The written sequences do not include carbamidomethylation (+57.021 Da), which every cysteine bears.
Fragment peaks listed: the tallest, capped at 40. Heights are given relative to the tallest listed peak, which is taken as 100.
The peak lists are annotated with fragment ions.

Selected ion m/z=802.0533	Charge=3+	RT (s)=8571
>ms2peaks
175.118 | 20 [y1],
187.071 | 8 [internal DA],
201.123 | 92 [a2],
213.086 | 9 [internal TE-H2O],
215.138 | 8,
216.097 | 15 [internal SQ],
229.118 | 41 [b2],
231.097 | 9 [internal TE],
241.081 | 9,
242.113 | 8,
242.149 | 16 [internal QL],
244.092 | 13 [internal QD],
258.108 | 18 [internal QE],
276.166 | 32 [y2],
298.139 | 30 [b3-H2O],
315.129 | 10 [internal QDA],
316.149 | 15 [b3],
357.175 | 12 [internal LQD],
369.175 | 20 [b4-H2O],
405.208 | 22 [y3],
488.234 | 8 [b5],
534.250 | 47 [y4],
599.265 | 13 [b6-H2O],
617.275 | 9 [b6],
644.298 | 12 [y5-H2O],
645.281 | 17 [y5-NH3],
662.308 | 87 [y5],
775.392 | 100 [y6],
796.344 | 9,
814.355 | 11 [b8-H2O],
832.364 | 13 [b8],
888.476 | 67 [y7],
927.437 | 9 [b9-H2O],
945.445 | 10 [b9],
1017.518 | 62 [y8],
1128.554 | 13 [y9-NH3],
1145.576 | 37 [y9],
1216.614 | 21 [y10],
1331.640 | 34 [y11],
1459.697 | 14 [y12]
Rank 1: DLSATESQLQDAQELLQEETR
Chance of being right: 0.99
Precursor mass error: -0.9 ppm
From protein: Myosin-9 (MYH9, A0A671YDP7)
Residues: 1328-1348
Order not fixed by the main ion series: D1-L2, A4-T5, S7-Q8

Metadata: The specimen is from Sparus aurata. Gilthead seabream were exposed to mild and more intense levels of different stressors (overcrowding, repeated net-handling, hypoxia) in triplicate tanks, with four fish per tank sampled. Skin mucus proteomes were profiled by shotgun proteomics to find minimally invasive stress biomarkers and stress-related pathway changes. Conditions of this sample: material: skin mucus; treatment: hypoxia. Digestion of the proteins employed trypsin. Acquired on Q Exactive.